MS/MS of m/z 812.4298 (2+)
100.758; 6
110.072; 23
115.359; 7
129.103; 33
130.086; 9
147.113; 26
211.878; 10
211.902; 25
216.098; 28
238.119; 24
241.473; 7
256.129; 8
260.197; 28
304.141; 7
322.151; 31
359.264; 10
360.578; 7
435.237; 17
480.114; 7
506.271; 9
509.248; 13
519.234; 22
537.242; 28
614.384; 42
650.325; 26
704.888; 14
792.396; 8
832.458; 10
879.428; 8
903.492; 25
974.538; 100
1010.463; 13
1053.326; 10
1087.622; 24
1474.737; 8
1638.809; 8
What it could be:
1. TNPSHIAASMPGTVIK, 99%
Calculated mass: 1622.8450 Da
Precursor error: +0.0 ppm
Matched intensity: 86%
Bonds covered: 10 of 15
What each peak is: 110.07 [H immonium] | 129.10 [y(1)-H2O] | 130.09 [y(1)-NH3] | 147.11 [y(1)] | 216.10 [b(2)] | 238.12 [internal PGT-H2O] | 256.13 [internal PGT] | 260.20 [y(2)] | 304.14 [internal PSH-H2O] | 322.15 [internal PSH] | 359.26 [y(3)] | 435.24 [internal PSHI] | 506.27 [internal PSHIA] | 509.25 [a(5)] | 519.23 [b(5)-H2O] | 537.24 [b(5)] | 614.38 [y(6)] | 650.33 [b(6)] | 704.89 [y(14)++] | 792.40 [b(8)] | 832.46 [y(8)] | 879.43 [b(9)] | 903.49 [y(9)] | 974.54 [y(10)] | 1010.46 [b(10)] | 1087.62 [y(11)]

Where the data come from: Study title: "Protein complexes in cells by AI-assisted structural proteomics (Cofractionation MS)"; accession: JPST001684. Organism of origin: Bacillus subtilis subsp. subtilis str. 168. Sample details: strain: 168. enzyme=trypsin. Which instrument? Q Exactive.